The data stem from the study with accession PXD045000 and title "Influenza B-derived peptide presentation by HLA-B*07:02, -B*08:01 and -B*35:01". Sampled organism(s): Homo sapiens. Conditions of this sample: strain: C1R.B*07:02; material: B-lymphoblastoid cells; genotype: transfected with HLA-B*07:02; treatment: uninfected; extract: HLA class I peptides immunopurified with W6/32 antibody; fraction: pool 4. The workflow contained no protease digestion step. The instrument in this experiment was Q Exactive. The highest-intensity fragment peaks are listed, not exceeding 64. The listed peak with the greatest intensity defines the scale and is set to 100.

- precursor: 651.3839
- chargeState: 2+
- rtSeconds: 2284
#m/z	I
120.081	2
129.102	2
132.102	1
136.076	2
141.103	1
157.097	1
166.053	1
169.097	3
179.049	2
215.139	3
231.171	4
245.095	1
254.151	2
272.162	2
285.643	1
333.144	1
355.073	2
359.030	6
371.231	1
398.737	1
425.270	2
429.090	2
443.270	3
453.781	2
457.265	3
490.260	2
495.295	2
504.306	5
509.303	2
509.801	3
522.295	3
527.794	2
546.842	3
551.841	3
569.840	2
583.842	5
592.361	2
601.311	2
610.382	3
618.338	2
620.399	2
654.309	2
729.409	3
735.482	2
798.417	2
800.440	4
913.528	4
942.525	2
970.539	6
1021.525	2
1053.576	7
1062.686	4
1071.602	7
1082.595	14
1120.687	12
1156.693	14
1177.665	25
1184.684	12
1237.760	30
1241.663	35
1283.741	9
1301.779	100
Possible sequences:
* M[Oxidation]PSRLKALGTLV	confident
Formula: C57H104N16O16S
Calculated monoisotopic mass: 1300.7537 Da
Matched intensity: 23%
Bond coverage: 8 of 11
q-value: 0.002
Source protein: Stalled ribosome sensor GCN1 (GCN1, Q92616)
Protein positions: 909-920
Taxon: Homo sapiens
Measured neutral mass: 1300.753 Da
Order not fixed by the main ion series: M1-P2, S3-L5
Annotation: [(231.171, "y2"), (245.095, "b2"), (371.231, "y4-H2O"), (457.265, "b8^2+"), (527.794, "b10-NH3^2+"), (583.842, "b11-H2O^2+"), (601.311, "b5"), (729.409, "b6"), (800.440, "b7"), (913.528, "b8"), (970.539, "b9"), (1053.576, "b10-H2O"), (1071.602, "b10"), (1120.687, "b11-CH4SO"), (1156.693, "a11"), (1184.684, "b11")]